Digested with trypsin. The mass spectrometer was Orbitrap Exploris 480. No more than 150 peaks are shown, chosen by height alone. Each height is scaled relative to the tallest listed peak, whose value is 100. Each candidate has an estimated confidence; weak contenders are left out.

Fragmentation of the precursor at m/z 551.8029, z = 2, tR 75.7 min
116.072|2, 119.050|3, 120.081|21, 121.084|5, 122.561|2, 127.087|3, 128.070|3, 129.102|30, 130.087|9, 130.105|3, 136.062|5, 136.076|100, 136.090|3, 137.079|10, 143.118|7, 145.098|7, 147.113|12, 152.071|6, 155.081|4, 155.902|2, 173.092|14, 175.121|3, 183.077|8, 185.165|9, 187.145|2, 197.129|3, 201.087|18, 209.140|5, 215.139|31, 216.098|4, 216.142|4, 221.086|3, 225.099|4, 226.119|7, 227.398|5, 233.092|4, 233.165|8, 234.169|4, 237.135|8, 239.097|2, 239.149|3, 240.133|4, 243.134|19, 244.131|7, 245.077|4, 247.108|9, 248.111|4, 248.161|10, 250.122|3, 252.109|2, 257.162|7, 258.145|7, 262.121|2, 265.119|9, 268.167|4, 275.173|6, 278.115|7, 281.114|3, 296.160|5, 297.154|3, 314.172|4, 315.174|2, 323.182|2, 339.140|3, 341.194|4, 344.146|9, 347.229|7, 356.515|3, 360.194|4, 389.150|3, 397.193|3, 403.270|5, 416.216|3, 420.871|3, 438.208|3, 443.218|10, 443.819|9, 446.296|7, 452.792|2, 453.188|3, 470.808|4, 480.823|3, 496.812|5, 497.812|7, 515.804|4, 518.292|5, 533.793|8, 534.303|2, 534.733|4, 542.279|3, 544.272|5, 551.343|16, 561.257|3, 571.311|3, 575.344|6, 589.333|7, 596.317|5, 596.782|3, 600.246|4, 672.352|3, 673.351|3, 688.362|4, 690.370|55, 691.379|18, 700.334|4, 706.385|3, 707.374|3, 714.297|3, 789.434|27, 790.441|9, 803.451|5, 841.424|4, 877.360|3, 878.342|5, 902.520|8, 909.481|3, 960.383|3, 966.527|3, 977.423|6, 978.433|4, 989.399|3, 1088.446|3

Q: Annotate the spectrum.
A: 129.102 [y1-H2O], 130.087 [y1-NH3], 130.105 [y1-H2O iso1], 147.113 [y1], 173.092 [a2], 183.077 [b2-H2O], 201.087 [b2], 248.161 [y2], 296.160 [b3-H2O], 314.172 [b3], 344.146 [int(VDE)], 347.229 [y3], 443.218 [int(VDEV)], 446.296 [y4], 575.344 [y5], 672.352 [y6-H2O], 673.351 [y6-NH3], 690.370 [y6], 691.379 [y6 iso1], 789.434 [y7], 790.441 [y7 iso1], 902.520 [y8]

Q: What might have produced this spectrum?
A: EALVDEVVTK
Conf.: 99%

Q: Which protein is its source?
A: GTP diphosphokinase (relA, A0A0H2ZP47), residues 215 to 224.

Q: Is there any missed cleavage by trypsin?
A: None present.

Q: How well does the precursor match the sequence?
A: Taking 551.8032 as the calculated m/z, the error equals -0.5 ppm.

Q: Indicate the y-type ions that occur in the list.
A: y1, y2, y3, y4, y5, y6, y7 and y8.